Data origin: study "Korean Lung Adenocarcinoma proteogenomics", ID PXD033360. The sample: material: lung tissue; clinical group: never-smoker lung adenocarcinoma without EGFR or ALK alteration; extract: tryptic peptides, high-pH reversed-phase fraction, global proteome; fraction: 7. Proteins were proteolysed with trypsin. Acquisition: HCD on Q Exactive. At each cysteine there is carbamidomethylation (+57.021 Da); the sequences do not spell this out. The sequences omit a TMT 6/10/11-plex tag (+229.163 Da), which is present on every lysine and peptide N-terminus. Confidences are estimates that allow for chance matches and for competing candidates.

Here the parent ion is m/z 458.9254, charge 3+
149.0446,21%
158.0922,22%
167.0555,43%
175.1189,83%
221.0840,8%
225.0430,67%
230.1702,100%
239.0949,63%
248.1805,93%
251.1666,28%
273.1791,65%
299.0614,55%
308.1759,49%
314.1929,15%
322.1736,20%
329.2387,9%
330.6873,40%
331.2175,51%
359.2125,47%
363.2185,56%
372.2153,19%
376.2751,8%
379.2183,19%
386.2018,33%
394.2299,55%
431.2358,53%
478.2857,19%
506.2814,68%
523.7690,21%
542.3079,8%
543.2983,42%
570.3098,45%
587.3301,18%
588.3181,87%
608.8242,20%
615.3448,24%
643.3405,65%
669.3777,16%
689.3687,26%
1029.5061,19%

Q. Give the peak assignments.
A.
175.1189	y1
431.2358	y4
394.2299	y7²⁺
523.7690	y10²⁺
329.2387	b1
588.3181	b4
689.3687	b5
158.0922	y1-NH3
669.3777	y6-NH3
1029.5061	y10-NH3
570.3098	b4-H2O
230.1702	tag ion

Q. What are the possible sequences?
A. VGSDTVRGQAR, 0.99

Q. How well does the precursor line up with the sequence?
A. Since the calculated m/z is 458.9265, the error works out to -2.5 ppm.